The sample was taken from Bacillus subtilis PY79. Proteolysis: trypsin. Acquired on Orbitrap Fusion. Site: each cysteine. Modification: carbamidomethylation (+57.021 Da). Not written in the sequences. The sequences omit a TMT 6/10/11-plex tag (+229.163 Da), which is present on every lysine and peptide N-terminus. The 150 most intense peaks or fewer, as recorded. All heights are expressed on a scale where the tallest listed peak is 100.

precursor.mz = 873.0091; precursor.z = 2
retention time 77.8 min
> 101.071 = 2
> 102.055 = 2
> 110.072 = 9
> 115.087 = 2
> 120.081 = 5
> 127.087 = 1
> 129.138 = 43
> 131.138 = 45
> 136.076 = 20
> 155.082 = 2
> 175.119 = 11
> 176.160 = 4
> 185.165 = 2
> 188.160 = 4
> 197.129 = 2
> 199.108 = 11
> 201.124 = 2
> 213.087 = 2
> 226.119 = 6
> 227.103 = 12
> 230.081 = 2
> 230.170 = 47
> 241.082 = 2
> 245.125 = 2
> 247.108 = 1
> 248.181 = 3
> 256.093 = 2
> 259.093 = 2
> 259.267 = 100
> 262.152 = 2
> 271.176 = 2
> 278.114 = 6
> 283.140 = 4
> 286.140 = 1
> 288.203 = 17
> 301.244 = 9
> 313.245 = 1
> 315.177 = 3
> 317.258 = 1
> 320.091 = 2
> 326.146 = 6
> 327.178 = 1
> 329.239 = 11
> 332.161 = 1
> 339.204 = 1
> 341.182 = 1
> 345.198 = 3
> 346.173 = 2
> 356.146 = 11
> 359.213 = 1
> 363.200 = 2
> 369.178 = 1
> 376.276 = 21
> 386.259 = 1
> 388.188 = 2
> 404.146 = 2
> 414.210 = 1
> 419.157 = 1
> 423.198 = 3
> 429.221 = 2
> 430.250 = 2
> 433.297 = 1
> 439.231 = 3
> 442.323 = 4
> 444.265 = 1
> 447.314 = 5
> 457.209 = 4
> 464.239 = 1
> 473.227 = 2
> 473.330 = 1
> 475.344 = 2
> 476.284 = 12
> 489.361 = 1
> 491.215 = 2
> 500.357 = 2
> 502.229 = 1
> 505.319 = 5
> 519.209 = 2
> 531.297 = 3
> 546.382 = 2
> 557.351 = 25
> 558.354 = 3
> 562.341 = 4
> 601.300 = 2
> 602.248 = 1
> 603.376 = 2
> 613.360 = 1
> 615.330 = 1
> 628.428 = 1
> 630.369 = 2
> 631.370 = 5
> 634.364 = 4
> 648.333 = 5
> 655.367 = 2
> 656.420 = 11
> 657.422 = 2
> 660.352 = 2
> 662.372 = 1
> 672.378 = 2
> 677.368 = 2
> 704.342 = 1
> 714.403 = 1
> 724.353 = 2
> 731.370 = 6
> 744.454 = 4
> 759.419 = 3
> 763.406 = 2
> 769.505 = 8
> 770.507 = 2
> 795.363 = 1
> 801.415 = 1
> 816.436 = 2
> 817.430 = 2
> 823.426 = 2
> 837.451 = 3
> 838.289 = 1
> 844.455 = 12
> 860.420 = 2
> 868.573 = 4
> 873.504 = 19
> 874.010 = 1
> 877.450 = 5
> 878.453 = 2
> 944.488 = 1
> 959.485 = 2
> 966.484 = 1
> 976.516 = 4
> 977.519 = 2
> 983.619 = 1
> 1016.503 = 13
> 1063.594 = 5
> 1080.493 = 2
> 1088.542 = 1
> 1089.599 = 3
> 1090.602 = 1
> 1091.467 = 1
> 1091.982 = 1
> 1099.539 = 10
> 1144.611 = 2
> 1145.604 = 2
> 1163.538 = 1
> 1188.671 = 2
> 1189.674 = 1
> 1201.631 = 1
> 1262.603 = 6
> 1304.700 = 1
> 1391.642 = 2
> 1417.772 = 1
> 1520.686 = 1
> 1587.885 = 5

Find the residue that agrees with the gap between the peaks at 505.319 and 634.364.
The gap equals 129.045 and corresponds to glutamate (E), which has a residue mass of 129.043.

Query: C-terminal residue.
Lysine (K).

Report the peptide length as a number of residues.
11 residues in total.

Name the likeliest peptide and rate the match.
VLDVIVNEEEK (confidence 0.99)

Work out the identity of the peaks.
230.170,tag ion
131.138,tag reporter
129.138,tag reporter
557.351,b3
376.276,y1
656.420,b4
329.239,b1
301.244,a1
769.505,b5
505.319,y2
877.450,y5
976.516,y6
868.573,b6
442.323,b2
634.364,y3
558.354,b3 isotope
1089.599,y7
439.231,y5++
763.406,y4
977.519,y6 isotope
959.485,y6-NH3
657.422,b4 isotope
1188.671,y8
102.055,imm(E)
878.453,y5 isotope
770.507,b5 isotope
860.420,y5-NH3
628.428,a4
1189.674,y8 isotope
1090.602,y7 isotope

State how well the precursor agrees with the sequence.
+0.7 ppm, based on a calculated m/z of 873.0085.

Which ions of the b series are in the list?
b1, b2, b3, b4, b5 and b6.

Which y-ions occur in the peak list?
y1, y2, y3, y4, y5, y6, y7 and y8.